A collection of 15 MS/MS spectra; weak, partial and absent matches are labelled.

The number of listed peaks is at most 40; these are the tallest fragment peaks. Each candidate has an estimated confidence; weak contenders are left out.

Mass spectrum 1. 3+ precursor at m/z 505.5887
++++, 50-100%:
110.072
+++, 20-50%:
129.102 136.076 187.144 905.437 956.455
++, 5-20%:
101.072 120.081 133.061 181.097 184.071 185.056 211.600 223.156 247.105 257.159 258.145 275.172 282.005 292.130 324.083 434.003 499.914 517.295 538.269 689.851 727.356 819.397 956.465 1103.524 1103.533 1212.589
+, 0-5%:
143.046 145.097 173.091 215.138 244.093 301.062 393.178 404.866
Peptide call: HLDRGYVDFHQK - 90%
Chemical formula: C68H99N21O19 | Error: +1.1 ppm | Explained intensity: 51% | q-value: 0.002 | Protein: UDP-N-acetylglucosamine 1-carboxyvinyltransferase 1 (murAA, P70965) | Neutral mass: 1513.744 Da
Fragment ions: imm Q 101.072, imm H 110.072, imm F 120.081, y1-H2O 129.102, imm Y 136.076, a2 223.156, y2-H2O 257.159, y2-NH3 258.145, y2 275.172, p-NH3+++ 499.914, b8 956.455, b9 1103.524

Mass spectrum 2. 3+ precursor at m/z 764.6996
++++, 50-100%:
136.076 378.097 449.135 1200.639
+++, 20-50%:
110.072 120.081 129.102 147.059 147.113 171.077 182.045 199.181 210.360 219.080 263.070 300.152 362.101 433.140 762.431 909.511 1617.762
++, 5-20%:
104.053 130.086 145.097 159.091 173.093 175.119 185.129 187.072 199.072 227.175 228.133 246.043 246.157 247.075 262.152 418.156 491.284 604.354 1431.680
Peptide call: DM[+15.9949]DAIIWGC[+71.0371]PGHFGTISSGLK - 90%
Protein: Uncharacterized protein YhcB (yhcB, P54586) | Neutral mass: 2291.077 Da
Fragment ions: imm M 104.053, imm H 110.072, imm F 120.081, y1-H2O 129.102, y1-NH3 130.086, y1 147.113, imm W 159.091, int AI 185.129, int DA 187.072, b2-CH4SO 199.072, int II-CO 199.181, int II 227.175, b2 263.070, b3 378.097, int WGC[+71.0371] 418.156, b4 449.135, y5 491.284, y8 762.431, y9 909.511, y12 1200.639

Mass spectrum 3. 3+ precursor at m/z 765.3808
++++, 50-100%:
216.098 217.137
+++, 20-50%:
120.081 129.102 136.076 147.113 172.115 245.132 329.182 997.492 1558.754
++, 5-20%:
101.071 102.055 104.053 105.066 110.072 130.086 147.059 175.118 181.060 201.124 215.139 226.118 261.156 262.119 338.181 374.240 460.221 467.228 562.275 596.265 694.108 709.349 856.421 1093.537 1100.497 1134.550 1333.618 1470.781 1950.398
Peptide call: MLSQIYPQAQHPYSFELNK - 90%
Chemical formula: C105H156N26O30S | Error: +0.2 ppm | Explained intensity: 71% | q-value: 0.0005 | Protein: 6-carboxy-5,6,7,8-tetrahydropterin synthase (queD, O31676) | Neutral mass: 2293.121 Da
Fragment ions: imm Q 101.071, imm E 102.055, imm M 104.053, imm H 110.072, imm F 120.081, y1-H2O 129.102, y1-NH3 130.086, imm Y 136.076, y1 147.113, int LS 201.124, int SQ 216.098, a2 217.137, int PQ 226.118, b2 245.132, y2 261.156, int LSQ 329.182, y3 374.240, b4 460.221, int PQAQH 562.275, y8 997.492, y9 1134.550, y13 1558.754

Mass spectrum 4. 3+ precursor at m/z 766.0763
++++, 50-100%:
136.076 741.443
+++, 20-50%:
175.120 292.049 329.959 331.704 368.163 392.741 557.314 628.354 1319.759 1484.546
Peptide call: FGYVAQYPLTSTQVLAPVWR - 90%
Chemical formula: C110H162N26O28 | Error: +0.8 ppm | Explained intensity: 64% | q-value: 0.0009 | Protein: Two-component system WalR/WalK regulatory protein YycI (yycI, Q45612) | Neutral mass: 2295.207 Da
Fragment ions: imm Y 136.076, y1 175.120, b3 368.163, y4 557.314, y5 628.354, y6 741.443

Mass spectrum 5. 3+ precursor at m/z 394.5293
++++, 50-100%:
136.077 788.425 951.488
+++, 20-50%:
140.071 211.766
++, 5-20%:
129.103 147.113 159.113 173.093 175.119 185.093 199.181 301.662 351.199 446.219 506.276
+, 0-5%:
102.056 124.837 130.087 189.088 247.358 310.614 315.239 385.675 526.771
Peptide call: ETYSVRPC[+71.0371]R - 90%
Protein: Pyrroline-5-carboxylate reductase 2 (proI, P54552) | Neutral mass: 1180.566 Da
Fragment ions: a1 102.056, imm Y 136.077, y1 175.119, y4++ 301.662, y5++ 351.199, y3 446.219, int YSVR 506.276, y8++ 526.771, y6 788.425, y7 951.488

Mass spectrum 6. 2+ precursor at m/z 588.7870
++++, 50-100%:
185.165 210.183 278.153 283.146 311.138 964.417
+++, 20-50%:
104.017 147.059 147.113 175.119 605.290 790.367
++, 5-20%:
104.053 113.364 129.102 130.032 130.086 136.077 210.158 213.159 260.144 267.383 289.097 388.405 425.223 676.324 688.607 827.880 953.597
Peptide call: VIC[+71.0371]NASVEDR - 90%
Protein: Ribonuclease PH (rph, P28619) | Neutral mass: 1175.559 Da
Fragment ions: y1 175.119, a2 185.165, b2 213.159, y5 605.290, y6 676.324, y7 790.367, y8 964.417

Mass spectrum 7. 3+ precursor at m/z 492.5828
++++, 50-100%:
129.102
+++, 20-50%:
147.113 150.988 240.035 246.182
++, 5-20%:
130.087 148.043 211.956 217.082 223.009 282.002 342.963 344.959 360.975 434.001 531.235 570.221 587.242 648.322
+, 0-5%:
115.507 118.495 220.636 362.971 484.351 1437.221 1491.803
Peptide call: KDNNDIKSEADVK - 90%
Chemical formula: C60H102N18O25 | Error: +0.1 ppm | Explained intensity: 53% | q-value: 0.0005 | Protein: L-cystine-binding protein TcyA (tcyA, P42199) | Neutral mass: 1474.727 Da
Fragment ions: y1-H2O 129.102, y1-NH3 130.087, y1 147.113, y2 246.182, b5-NH3 570.221, b5 587.242, y6 648.322

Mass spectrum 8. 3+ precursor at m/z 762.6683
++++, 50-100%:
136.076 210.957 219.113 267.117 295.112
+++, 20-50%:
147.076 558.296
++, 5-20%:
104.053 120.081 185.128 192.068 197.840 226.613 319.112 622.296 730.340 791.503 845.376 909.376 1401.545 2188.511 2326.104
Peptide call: YMLVDGHGNFGSVDGDSAAAM[Oxidation]R - 60%
Neutral mass: 2284.983 Da
Fragment ions: imm M 104.053, imm F 120.081, imm Y 136.076, a2 267.117, b2 295.112, y6-CH4SO 558.296, b5 622.296, y9-CH4SO 845.376, y9 909.376

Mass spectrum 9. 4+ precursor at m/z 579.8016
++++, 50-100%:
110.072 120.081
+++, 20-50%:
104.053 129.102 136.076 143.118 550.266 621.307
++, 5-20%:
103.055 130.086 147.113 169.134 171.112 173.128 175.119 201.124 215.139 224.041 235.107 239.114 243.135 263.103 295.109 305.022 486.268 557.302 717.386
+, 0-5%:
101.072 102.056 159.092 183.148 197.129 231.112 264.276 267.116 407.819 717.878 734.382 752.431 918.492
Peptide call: HTIIPDRIEAGTFMIAGAAM[Oxidation]GK - 60%
Neutral mass: 2315.177 Da
Fragment ions: imm E 102.056, imm M 104.053, imm H 110.072, imm F 120.081, y1-H2O 129.102, y1-NH3 130.086, y1 147.113, int TI-H2O 197.129, int TI 215.139, b2 239.114, int IE 243.135, y6-CH4SO 486.268, y6 550.266, y7-CH4SO 557.302, y7 621.307, b13-H2O++ 717.386, b13-NH3++ 717.878, y8 734.382

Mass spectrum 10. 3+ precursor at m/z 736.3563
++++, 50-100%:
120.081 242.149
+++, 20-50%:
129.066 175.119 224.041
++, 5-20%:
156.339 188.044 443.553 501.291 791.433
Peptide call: AGLVGADGETHQGVFDIAFM[Oxidation]R - 60%
Neutral mass: 2206.047 Da
Fragment ions: imm F 120.081, b2 129.066, y1 175.119, b3 242.149

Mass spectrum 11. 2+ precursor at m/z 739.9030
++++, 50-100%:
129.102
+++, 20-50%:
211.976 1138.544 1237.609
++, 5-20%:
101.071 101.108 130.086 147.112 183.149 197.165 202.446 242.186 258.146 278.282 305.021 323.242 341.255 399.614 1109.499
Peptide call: KLVSVNRDEYQK - 90%
Chemical formula: C64H107N19O21 | Error: +1.7 ppm | Explained intensity: 70% | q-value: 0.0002 | Protein: Uncharacterized protein YqzC (yqzC, O32023) | Neutral mass: 1477.791 Da
Fragment ions: imm Q 101.071, a1 101.108, y1-H2O 129.102, y1-NH3 130.086, y1 147.112, b2 242.186, y2-NH3 258.146, b3-H2O 323.242, b3 341.255, y9 1138.544, y10 1237.609

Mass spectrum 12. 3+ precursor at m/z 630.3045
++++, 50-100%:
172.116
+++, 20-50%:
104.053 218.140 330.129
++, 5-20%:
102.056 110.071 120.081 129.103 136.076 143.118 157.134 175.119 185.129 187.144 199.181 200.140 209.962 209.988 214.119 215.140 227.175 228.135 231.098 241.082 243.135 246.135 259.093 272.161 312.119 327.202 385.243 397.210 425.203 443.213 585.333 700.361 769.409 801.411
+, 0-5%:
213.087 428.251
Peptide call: M[Oxidation]AVEDADLNITDEIAPR - 90%
Chemical formula: C78H129N21O31S | Error: +1.7 ppm | Explained intensity: 14% | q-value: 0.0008 | Protein: 3-oxoacyl-[acyl-carrier-protein] synthase 2 (fabF, O34340) | Neutral mass: 1887.892 Da
Fragment ions: imm E 102.056, imm M 104.053, y1 175.119, y5 585.333, y6 700.361, y7 801.411

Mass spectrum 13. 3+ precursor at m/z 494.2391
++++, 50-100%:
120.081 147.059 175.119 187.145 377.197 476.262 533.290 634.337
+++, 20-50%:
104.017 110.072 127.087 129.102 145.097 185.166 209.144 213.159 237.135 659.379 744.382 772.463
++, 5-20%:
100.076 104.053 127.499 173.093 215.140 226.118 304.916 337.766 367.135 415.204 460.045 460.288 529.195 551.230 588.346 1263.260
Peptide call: ATC[+71.0371]FGPAGATGVMAR - 90%
Protein: Probable cytosol aminopeptidase (pepA, O32106) | Neutral mass: 1479.695 Da
Fragment ions: imm M 104.053, imm F 120.081, a2 145.097, b2 173.093, y1 175.119, int GPA 226.118, y3 377.197, y4 476.262, y5 533.290, b5 551.230, y6 634.337, y8-H2O 744.382

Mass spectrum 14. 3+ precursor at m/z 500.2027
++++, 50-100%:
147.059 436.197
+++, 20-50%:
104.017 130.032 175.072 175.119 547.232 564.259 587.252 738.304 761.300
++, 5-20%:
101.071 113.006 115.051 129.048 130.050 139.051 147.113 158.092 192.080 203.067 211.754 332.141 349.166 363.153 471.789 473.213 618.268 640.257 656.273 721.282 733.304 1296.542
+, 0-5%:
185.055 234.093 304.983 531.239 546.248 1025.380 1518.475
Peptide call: DSNRGGC[+71.0371]C[+71.0371]QSC[+71.0371]R - 90%
Protein: tRNA hydroxylation protein P1 (trhP1, O32034) | Neutral mass: 1497.586 Da
Fragment ions: imm Q 101.071, int GG 115.051, y1-NH3 158.092, a2 175.072, y1 175.119, b2-H2O 185.055, b2 203.067, y2-NH3 332.141, y2 349.166, y3 436.197, b4 473.213, y4-H2O 546.248, y4-NH3 547.232, y4 564.259, b6 587.252, y10-NH3++ 640.257, y5-NH3 721.282, a7 733.304, y5 738.304, b7 761.300, y10 1296.542

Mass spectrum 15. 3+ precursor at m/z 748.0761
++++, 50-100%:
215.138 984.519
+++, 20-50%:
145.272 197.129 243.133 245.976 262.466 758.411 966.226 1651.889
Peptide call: ELALLYKGEQLPEPTLHYK - 60%
Neutral mass: 2241.206 Da
Fragment ions: a2 215.138, b2 243.133, y6 758.411, y8 984.519

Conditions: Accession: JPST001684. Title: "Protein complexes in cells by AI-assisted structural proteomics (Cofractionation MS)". The biological material was derived from Bacillus subtilis subsp. subtilis str. 168. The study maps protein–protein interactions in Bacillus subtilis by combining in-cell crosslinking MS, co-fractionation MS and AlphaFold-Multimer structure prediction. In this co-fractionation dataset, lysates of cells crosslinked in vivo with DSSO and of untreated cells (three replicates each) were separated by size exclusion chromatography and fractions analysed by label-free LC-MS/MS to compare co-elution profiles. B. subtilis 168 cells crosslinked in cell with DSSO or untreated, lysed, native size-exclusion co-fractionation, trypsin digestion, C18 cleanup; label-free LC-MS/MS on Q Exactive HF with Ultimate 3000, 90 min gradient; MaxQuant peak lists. Digestion: trypsin.